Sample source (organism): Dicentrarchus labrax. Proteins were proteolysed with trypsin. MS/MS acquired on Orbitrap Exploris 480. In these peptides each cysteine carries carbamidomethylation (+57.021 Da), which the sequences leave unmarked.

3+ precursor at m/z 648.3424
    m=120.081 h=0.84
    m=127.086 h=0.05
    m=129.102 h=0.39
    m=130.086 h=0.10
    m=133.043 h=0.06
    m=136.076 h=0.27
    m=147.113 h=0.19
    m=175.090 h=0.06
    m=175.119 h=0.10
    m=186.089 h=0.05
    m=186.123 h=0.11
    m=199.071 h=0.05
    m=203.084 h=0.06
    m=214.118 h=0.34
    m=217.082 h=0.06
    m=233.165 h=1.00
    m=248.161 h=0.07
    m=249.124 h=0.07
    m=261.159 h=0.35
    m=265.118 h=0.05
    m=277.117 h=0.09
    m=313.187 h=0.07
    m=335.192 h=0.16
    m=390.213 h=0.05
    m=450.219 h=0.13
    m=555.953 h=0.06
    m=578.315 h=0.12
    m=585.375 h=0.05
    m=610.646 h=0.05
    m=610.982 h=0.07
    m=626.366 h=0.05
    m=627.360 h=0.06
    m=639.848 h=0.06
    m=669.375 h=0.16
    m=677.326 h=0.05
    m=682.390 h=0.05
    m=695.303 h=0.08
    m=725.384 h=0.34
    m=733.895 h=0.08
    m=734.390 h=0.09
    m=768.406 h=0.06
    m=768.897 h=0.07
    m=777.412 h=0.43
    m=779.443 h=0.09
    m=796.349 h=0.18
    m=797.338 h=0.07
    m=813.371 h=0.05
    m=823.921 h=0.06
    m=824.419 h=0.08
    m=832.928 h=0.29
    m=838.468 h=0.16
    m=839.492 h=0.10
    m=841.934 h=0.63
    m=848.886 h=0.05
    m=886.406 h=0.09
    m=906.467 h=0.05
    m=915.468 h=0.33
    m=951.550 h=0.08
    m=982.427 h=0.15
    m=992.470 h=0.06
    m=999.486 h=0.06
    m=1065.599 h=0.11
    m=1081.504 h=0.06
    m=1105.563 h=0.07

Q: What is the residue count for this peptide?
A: 17 residues long.

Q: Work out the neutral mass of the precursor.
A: 1942.005 Da, obtained as 3 × (m/z − 1.00728).

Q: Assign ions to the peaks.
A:
a2: 233.165
Imm-F: 120.081
y15++: 841.934
y14++: 777.412
y1-H2O: 129.102
b2: 261.159
y6: 725.384
y16++: 915.468
y15-H2O++: 832.928
y1: 147.113
y3: 335.192
y7: 838.468
y12++: 669.375
y4: 450.219
y5: 578.315
internal GK: 186.123
y9: 1065.599
y1-NH3: 130.086
internal FQ(+0.98): 277.117
y8: 951.550
y13++: 733.895
y16+++ M+1: 610.982
internal FQ(+0.98)-CO: 249.124
y2: 248.161
y14-NH3++: 768.897
b9: 992.470
internal Q(+0.98)S: 217.082
y14-H2O++: 768.406
y16-H2O++: 906.467
y16+++: 610.646
internal Q(+0.98)S-H2O: 199.071

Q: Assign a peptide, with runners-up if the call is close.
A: LFQ(+0.98)SESGKNLLFKDSTK 99%